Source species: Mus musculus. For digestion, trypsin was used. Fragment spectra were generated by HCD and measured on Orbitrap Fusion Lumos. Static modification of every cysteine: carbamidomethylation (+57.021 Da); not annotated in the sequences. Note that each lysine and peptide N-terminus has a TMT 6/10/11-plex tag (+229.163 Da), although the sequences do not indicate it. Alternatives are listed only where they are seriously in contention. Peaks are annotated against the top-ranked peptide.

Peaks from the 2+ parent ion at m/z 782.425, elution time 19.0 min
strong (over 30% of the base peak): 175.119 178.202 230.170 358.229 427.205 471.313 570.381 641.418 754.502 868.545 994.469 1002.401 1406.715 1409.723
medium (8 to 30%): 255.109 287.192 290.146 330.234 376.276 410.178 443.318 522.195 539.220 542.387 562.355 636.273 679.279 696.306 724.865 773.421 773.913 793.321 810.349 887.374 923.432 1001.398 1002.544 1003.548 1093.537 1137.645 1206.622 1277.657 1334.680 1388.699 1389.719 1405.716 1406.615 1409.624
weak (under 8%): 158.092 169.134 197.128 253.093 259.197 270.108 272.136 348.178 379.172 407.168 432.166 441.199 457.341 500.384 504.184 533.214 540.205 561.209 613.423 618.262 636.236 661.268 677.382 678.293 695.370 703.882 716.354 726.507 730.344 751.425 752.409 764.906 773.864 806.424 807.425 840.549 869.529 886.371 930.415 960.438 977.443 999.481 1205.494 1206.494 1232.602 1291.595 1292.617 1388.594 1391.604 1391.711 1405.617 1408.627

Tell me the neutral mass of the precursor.
First m/z − 1.00728, then × 2: 1562.835 Da.

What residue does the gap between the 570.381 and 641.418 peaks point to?
The step is 71.037; alanine (A) has residue mass 71.037 and matches it.

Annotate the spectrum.
175.12 = y1 +R, 290.15 = y2 +D, 427.21 = y3 +H, 696.31 = y6 +PGD, 810.35 = y7 +N, 923.43 = y8 +I, 994.47 = y9 +A, 1093.54 = y10 +V, 1206.62 = y11 +L, 1277.66 = y12 +A, 287.19 = b1 +G, 358.23 = b2 +A, 471.31 = b3 +L, 570.38 = b4 +V, 641.42 = b5 +A, 754.50 = b6 +I, 868.55 = b7 +N, 1137.65 = b10 +PGD, 695.37 = b12²⁺ +HD, 158.09 = y1-NH3, 272.14 = y2-H2O, 410.18 = y3-NH3, 678.29 = y6-H2O, 679.28 = y6-NH3, 793.32 = y7-NH3, 977.44 = y9-NH3, 259.20 = a1, 330.23 = a2, 443.32 = a3, 542.39 = a4, 613.42 = a5, 726.51 = a6, 840.55 = a7, 773.42 = parent-H2O²⁺, 773.91 = parent-NH3²⁺, 253.09 = internal DH, 270.11 = internal PGD, 407.17 = internal PGDH, 522.20 = internal PGDHD, 230.17 = intact tag

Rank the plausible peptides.
GALVAINPGDHDR - almost certain, 99%

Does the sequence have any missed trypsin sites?
Zero missed sites.